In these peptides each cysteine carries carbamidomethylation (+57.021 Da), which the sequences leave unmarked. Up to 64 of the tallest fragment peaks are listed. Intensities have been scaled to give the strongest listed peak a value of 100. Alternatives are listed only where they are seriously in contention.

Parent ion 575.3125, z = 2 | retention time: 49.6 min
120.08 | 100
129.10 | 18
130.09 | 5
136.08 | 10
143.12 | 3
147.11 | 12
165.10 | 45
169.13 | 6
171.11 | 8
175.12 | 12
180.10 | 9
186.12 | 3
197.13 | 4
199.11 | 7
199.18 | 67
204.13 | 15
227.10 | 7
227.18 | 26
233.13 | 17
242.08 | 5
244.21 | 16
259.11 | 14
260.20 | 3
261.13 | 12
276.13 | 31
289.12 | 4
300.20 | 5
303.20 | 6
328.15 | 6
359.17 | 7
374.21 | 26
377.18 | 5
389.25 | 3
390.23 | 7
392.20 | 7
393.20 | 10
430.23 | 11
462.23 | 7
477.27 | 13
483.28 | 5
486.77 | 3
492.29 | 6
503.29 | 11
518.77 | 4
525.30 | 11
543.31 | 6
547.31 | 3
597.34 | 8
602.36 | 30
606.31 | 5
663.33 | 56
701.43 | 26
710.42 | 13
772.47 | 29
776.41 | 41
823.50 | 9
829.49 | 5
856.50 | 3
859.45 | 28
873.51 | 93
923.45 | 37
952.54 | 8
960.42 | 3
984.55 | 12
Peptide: LIM(+15.99)IGESSVGK (confidence 0.80); alternatively ILM(+15.99)IGESSVGK (confidence 0.15)
Assigned peaks (top candidate):
y1-H2O	129.10
y1-NH3	130.09
y1	147.11
y2-H2O	186.12
a2	199.18
y2	204.13
b2	227.18
y3	303.20
b3	374.21
y4	390.23
y9-CH4SO^2	430.23
y9^2	462.23
y5	477.27
y10-CH4SO^2	486.77
y10^2	518.77
parent-CH4SO^2	543.31
y6	606.31
y7	663.33
y8	776.41
y9-CH4SO	859.45
y9	923.45
Probable second peptide in the scan: FQTAVVNTIR (2+), giving y1 175.12, b2 276.13, b3 377.18, y3 389.25, y4 503.29, y5 602.36, y6 701.43, y7 772.47, y8 873.51

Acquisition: Origin (species): Entamoeba histolytica HM-1:IMSS. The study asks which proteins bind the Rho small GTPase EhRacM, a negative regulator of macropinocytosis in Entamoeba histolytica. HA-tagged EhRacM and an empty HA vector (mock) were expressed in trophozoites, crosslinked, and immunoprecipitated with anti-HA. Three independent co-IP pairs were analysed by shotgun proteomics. The sample: strain: HM-1:IMSS; material: trophozoites; genotype: HA-EhRacM overexpression; treatment: DSP crosslinking; medium: BIS medium; extract: anti-HA co-immunoprecipitation eluate. Proteins were proteolysed with trypsin. Run on Orbitrap Fusion Lumos.